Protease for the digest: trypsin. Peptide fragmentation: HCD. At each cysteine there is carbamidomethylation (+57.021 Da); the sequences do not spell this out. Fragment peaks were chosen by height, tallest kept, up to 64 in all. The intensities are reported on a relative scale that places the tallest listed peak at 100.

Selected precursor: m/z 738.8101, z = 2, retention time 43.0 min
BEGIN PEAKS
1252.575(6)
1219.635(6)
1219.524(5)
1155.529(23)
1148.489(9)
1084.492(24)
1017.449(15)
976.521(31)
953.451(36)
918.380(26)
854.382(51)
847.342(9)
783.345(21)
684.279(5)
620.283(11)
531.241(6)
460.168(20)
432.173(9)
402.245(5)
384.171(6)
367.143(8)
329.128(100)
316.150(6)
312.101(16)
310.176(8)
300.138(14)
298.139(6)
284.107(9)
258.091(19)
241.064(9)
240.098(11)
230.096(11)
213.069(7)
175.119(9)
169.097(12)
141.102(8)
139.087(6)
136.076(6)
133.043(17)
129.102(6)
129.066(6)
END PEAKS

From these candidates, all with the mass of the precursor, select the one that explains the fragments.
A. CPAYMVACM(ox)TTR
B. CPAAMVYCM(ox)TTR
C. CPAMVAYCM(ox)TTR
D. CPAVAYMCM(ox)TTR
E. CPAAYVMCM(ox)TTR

Answer: C, CPAMVAYCM(ox)TTR.

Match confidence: firm, 99%
Peak assignments: y1+ (175.119), y5+ (684.279), y6+ (847.342), y7+ (918.380), y8+ (1017.449), y9+ (1148.489), y10+ (1219.524), b2+ (258.091), b3+ (329.128), b4+ (460.168), y5-CH4SO+ (620.283), y6-CH4SO+ (783.345), y7-CH4SO+ (854.382), y8-CH4SO+ (953.451), y9-CH4SO+ (1084.492), y10-CH4SO+ (1155.529), y11-CH4SO+ (1252.575), a1+ (133.043), a2+ (230.096), a4+ (432.173), internal PA-CO (141.102), internal PA (169.097), internal PAM (300.138), Imm-Y (136.076)